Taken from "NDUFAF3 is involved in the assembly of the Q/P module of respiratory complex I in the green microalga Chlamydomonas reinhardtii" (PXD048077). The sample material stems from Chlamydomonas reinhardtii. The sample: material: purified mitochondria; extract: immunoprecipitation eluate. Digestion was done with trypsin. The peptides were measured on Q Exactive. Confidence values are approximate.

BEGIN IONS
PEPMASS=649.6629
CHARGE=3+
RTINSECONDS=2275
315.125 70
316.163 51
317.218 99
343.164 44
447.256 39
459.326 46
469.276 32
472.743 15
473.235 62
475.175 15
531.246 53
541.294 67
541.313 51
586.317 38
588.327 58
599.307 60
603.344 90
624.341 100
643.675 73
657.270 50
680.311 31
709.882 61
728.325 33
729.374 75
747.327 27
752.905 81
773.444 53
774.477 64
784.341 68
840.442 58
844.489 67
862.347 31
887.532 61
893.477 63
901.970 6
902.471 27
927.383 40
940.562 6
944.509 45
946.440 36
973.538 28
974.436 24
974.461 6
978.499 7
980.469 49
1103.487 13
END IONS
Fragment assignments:
m/z 317.218: y3
m/z 603.344: y6
m/z 773.444: y8
m/z 844.489: y9
m/z 973.538: y10
m/z 901.970: y19²⁺
m/z 473.235: b6
m/z 974.436: b11
m/z 1103.487: b12
m/z 586.317: y6-NH3
m/z 728.325: b9-H2O
Top hit: SGSGALTGDDLEAGLQSAGLK
Reliability: highly likely, 90%
Elemental formula: C80H135N23O33
Share of listed intensity explained: 24%
Backbone bonds with an ion: 7 of 20
From protein: RIB72 protein (CHLRE_02g091700v5, Q8LKK4)
Location: 583-603
Species: Chlamydomonas reinhardtii